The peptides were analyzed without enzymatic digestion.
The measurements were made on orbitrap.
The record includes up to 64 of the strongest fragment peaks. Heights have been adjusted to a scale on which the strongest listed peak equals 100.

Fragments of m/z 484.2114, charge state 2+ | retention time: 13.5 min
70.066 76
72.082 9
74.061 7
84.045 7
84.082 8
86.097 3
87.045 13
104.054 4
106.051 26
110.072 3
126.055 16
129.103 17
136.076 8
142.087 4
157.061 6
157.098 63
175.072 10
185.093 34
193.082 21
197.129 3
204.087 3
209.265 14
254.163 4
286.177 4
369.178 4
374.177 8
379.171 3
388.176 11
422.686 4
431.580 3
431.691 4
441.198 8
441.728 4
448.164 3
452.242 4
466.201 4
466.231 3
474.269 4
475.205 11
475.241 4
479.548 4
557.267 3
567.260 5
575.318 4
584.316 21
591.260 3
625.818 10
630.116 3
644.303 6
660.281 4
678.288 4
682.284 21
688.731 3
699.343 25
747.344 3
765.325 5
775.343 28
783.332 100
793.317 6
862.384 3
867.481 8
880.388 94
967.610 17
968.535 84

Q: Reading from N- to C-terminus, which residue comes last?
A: It is serine (S).

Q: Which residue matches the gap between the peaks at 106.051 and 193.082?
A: The peaks are 87.031 apart, matching serine (S) with residue mass 87.032.

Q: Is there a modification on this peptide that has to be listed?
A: None.

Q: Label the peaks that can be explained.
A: 106.051 -> y1 +S, 193.082 -> y2 +S, 567.260 -> y5 +RSM, 682.284 -> y6 +D, 783.332 -> y7 +T, 880.388 -> y8 +P, 185.093 -> b2 +SP, 557.267 -> b5 +TDR, 644.303 -> b6 +S, 775.343 -> b7 +M, 388.176 -> b7 2+, 862.384 -> b8 +S, 431.691 -> b8 2+, 175.072 -> y2-H2O, 765.325 -> y7-H2O, 379.171 -> b7-H2O 2+, 422.686 -> b8-H2O 2+, 157.098 -> a2, 747.344 -> a7, 475.205 -> precursor-H2O 2+, 70.066 -> Imm-P, 74.061 -> Imm-T, 104.054 -> Imm-M

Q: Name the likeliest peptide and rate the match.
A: SPTDRSMSS
Reliability: 0.99

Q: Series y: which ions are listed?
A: y1, y2, y5, y6, y7 and y8.